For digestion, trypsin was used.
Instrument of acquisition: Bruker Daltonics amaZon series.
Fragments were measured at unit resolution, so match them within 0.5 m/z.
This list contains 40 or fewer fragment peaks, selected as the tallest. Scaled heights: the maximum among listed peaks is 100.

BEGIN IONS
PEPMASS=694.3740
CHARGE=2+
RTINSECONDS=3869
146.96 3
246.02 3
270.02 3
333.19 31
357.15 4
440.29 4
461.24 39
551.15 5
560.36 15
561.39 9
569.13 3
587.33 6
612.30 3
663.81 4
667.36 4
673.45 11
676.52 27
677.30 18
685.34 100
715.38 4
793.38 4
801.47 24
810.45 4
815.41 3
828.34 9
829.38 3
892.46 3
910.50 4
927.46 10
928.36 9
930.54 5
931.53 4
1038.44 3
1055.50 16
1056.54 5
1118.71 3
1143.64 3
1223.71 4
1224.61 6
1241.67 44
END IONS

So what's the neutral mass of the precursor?
Subtract 1.00728 from the m/z and multiply the result by 2: 1386.733 Da.

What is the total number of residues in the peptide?
Residues: 13.

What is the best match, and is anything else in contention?
1) GPDSTEQIVQSVK	0.99

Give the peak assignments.
* 685.34 = parent-H2O++
* 1241.67 = b(12)
* 461.24 = y(4)
* 333.19 = y(3)
* 801.47 = y(7)
* 1055.50 = b(10)
* 560.36 = y(5)
* 673.45 = y(6)
* 927.46 = b(9)
* 828.34 = b(8)
* 587.33 = b(6)
* 1224.61 = b(12)-NH3
* 1056.54 = b(10) 13C
* 930.54 = y(8)
* 715.38 = b(7)
* 1223.71 = b(12)-H2O
* 910.50 = b(9)-NH3
* 440.29 = b(5)-H2O
* 810.45 = b(8)-H2O
* 357.15 = b(4)
* 270.02 = b(3)
* 1038.44 = b(10)-NH3
* 569.13 = b(6)-H2O
* 829.38 = b(8) 13C
* 1118.71 = y(10)

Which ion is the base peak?
m/z 685.34, ion parent-H2O++, the whole peptide after loss of water.

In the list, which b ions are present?
b3, b4, b6, b7, b8, b9, b10 and b12.

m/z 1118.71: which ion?
Peak at m/z 1118.71, assigned y(10): the last 10 residues (STEQIVQSVK), charge 1+.